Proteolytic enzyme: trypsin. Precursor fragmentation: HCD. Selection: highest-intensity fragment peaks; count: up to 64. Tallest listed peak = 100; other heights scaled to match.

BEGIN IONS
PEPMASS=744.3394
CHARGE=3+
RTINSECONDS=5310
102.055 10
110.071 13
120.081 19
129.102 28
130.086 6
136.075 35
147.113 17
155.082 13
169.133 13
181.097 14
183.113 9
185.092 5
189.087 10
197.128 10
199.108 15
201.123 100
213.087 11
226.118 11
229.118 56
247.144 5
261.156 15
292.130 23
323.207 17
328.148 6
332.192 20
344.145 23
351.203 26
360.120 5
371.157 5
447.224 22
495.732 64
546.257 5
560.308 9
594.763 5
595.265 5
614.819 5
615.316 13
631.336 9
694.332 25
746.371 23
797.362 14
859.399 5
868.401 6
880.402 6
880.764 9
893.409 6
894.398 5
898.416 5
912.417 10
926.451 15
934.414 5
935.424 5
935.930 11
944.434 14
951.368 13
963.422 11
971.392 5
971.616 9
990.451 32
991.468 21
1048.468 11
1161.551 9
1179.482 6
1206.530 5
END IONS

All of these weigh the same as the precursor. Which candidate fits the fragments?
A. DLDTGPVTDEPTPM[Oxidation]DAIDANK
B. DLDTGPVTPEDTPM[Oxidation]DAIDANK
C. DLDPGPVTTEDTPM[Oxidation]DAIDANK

Choice C (DLDPGPVTTEDTPM[Oxidation]DAIDANK). Tally of matched b and y ions: 14 for A, 15 for B and 17 for C.

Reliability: 99%
Fragment assignments:
m/z 102.055: immonium E
m/z 129.102: y1-H2O
m/z 130.086: y1-NH3
m/z 147.113: y1
m/z 155.082: int PG
m/z 169.133: int PV-CO
m/z 181.097: int TP-H2O
m/z 185.092: int DP-CO
m/z 197.128: int PV
m/z 199.108: int TP
m/z 201.123: a2
m/z 213.087: int DP
m/z 229.118: b2
m/z 261.156: y2
m/z 332.192: y3
m/z 344.145: b3
m/z 351.203: int PGPV
m/z 360.120: int PM[Oxidation]D
m/z 447.224: y4
m/z 495.732: y9++
m/z 546.257: y10++
m/z 560.308: y5
m/z 594.763: y11-H2O++
m/z 595.265: b6
m/z 631.336: y6
m/z 694.332: b7
m/z 746.371: y7
m/z 893.409: y8
m/z 926.451: y9-CH4SO
m/z 935.424: y18-H2O++
m/z 935.930: y18-NH3++
m/z 944.434: y18++
m/z 990.451: y9
m/z 1206.530: y11